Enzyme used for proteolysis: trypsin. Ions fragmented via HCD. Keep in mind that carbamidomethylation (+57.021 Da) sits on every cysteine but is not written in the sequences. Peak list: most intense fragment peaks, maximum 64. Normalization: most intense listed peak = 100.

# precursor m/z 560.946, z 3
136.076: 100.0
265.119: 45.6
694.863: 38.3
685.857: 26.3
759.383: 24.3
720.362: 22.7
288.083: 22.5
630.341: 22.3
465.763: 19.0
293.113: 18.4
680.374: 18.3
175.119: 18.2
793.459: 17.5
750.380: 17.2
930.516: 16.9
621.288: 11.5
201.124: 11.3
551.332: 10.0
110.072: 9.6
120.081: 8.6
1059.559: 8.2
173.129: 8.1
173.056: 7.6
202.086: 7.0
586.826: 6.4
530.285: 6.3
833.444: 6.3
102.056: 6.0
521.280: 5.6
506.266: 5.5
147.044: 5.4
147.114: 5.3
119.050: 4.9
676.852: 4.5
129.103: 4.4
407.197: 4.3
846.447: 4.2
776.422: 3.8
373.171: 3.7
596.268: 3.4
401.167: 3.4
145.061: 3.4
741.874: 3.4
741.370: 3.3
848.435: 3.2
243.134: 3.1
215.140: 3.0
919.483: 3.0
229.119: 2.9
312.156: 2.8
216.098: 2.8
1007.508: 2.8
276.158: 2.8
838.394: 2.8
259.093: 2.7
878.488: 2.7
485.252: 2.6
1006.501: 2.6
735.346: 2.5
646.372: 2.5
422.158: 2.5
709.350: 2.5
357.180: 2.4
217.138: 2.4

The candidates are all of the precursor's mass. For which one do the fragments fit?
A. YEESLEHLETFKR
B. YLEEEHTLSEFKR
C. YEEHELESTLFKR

A.

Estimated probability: 99%
Peaks accounted for: 136.076 [immonium Y], 265.119 [a2+], 694.863 [y11++], 685.857 [y11-H2O++], 759.383 [y12++], 630.341 [y10++], 465.763 [y7++], 293.113 [b2+], 680.374 [y5+], 175.119 [y1+], 793.459 [y6+], 750.380 [y12-H2O++], 930.516 [y7+], 201.124 [internal SL], 551.332 [y4+], 110.072 [immonium H], 120.081 [immonium F], 1059.559 [y8+], 173.129 [internal SL-CO], 586.826 [y9++], 530.285 [y8++], 102.056 [immonium E], 521.280 [y8-H2O++], 243.134 [internal LE], 215.140 [internal LE-CO], 259.093 [internal EE], 422.158 [b3+]